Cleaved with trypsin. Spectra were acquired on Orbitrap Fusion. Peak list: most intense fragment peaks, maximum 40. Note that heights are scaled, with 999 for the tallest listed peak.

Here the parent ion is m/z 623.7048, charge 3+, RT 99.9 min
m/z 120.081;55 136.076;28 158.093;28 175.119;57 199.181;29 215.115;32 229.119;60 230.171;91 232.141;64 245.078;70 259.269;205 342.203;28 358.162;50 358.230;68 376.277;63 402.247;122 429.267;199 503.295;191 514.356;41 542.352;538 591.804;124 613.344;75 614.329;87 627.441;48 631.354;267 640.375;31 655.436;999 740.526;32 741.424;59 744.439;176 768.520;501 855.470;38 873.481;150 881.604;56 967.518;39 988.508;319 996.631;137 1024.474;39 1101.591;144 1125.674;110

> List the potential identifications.
[TMT6plex]-QALLIIDEIQTGIGR
Confidence: very high

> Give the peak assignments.
175.119: y1, 232.141: y2, 402.247: y4, 503.295: y5, 631.354: y6, 744.439: y7, 873.481: y8, 988.508: y9, 1101.591: y10, 358.230: b1, 429.267: b2, 542.352: b3, 655.436: b4, 768.520: b5, 881.604: b6, 996.631: b7, 1125.674: b8, 158.093: y1-NH3, 215.115: y2-NH3, 613.344: y6-H2O, 614.329: y6-NH3, 855.470: y8-H2O, 514.356: a3, 627.441: a4, 740.526: a5, 229.119: int. ID, 245.078: int. DE, 342.203: int. IID, 358.162: int. IDE, 230.171: cleaved tag